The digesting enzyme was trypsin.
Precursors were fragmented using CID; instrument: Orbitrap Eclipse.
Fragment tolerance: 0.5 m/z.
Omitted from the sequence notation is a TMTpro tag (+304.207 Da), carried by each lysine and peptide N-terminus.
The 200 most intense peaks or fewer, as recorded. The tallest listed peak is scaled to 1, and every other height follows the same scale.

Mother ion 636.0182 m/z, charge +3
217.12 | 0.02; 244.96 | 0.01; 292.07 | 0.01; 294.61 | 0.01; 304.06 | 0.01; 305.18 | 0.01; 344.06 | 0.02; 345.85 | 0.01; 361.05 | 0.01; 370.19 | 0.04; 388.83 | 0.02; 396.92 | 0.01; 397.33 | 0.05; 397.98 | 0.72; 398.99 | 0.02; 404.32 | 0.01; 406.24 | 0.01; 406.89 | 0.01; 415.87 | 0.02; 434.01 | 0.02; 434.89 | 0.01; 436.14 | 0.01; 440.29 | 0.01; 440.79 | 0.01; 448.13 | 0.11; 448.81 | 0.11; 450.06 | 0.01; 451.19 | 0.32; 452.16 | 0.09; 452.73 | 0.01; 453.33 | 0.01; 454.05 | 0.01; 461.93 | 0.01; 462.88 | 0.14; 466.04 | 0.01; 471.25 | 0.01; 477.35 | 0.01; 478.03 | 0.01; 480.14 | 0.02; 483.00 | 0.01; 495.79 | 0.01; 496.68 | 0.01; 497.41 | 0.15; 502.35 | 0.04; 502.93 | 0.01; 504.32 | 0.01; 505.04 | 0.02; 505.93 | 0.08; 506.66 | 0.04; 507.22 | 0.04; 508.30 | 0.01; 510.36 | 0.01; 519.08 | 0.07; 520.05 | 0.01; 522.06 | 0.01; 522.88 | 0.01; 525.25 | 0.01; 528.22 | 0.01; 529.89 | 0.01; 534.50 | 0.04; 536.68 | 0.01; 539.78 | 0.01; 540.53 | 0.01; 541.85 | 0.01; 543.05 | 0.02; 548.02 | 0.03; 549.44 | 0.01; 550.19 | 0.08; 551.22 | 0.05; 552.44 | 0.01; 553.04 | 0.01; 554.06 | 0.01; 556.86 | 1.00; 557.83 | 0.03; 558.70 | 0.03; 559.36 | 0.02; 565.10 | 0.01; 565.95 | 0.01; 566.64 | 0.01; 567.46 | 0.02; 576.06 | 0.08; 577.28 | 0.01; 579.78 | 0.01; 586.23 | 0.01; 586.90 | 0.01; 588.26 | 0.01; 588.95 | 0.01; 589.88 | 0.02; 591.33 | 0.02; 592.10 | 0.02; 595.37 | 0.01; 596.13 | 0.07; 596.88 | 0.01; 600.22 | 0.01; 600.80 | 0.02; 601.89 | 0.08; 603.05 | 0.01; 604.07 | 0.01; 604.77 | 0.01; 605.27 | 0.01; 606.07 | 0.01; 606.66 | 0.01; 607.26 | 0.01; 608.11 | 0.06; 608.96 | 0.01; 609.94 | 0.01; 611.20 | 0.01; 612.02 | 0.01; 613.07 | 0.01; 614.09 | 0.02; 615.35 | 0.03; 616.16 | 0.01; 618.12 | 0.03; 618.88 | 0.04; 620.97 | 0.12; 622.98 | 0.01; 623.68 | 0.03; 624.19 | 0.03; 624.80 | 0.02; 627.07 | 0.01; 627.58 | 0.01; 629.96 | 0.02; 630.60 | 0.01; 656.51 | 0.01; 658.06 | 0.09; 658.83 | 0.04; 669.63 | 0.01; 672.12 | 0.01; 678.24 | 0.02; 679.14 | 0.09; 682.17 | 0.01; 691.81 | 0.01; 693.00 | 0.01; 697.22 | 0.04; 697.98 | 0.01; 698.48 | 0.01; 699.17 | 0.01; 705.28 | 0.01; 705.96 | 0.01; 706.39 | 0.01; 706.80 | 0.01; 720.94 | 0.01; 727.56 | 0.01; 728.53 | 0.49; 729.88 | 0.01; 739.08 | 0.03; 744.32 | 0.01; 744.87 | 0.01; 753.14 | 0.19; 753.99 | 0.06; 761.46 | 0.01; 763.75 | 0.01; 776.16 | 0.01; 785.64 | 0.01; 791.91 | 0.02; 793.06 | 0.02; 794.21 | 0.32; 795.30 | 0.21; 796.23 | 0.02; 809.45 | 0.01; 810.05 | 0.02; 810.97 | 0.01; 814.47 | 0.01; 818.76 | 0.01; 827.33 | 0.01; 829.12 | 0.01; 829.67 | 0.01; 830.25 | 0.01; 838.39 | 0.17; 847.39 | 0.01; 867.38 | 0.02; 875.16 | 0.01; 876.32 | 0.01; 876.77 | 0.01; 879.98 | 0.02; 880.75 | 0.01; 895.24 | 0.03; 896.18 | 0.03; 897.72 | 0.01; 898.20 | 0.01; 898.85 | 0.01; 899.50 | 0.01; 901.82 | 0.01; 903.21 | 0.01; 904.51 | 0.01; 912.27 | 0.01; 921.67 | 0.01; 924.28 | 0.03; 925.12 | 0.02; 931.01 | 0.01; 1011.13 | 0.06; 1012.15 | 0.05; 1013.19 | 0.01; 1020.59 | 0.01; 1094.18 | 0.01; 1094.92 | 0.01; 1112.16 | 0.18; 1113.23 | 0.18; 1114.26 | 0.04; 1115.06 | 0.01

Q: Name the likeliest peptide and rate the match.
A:
  DDFESITPFVK - very high

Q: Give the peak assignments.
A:
397.98,y_4²⁺
448.13,y_5²⁺
451.19,y_1
452.16,y_1 iso1
497.41,b_6-H2O²⁺ or b_6-NH3²⁺
505.93,b_6²⁺
550.19,y_2
556.86,b_7²⁺
679.14,y_3-H2O or b_9²⁺
697.22,y_3
728.53,b_10²⁺
794.21,y_4
795.30,y_4 iso1
895.24,y_5
1011.13,b_6
1012.15,b_6 iso1
1112.16,b_7

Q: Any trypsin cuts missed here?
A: There are none.

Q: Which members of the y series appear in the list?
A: y1, y2, y3, y4 and y5.

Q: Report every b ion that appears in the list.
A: b6, b7 and b10.

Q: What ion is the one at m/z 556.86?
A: The peak at m/z 556.86 belongs to b_7²⁺, i.e. the first 7 residues (DDFESIT), charge 2+.